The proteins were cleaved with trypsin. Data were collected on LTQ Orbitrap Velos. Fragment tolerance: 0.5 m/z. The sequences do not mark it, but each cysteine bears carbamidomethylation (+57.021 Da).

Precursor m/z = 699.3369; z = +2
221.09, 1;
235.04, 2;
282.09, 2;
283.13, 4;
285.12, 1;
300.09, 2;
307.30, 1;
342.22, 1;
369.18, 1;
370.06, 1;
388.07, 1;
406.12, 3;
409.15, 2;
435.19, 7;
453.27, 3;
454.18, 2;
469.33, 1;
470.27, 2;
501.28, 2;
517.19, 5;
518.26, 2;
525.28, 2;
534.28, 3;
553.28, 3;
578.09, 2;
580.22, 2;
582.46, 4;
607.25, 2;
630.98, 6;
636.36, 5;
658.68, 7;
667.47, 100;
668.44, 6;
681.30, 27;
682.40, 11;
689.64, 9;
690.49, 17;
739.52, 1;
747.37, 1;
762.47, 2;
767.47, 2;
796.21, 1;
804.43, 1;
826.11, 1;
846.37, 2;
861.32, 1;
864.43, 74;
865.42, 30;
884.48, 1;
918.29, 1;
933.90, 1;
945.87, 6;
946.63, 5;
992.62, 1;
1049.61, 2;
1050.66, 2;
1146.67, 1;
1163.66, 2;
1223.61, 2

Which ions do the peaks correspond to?
435.19 → y3 +FLR
636.36 → y6 +GGS
864.43 → y8 +PM
1163.66 → y11 +NGK
582.46 → y11++
406.12 → b4
534.28 → b5 +K
1223.61 → b12
846.37 → y8-H2O
517.19 → b5-NH3
690.49 → p-H2O++
518.26 → b5-NH3 M+1
865.42 → y8 M+1

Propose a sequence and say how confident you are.
SM(+15.99)NGKPMGGSFLR, 99%

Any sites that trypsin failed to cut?
No.